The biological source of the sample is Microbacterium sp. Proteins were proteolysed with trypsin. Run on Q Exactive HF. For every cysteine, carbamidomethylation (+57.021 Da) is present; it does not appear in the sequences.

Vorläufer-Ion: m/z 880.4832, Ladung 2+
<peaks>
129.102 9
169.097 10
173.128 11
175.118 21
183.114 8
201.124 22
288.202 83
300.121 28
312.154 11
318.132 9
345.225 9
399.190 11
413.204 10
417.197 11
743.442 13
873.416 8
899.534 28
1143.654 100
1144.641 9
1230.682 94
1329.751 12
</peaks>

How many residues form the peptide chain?
17 residues long.

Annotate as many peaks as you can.
175.12 → y1+
288.20 → y2+
743.44 → y7+
899.53 → y9+
1143.65 → y11+
1230.68 → y12+
1329.75 → y13+
201.12 → b2+
183.11 → b2-H2O+
312.15 → b3-H2O+
413.20 → b4-H2O+
173.13 → a2+
300.12 → internal-SET-H2O
318.13 → internal-SET
417.20 → internal-SETV

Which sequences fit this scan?
* LSETVSPFGVGAIVDIR | 99%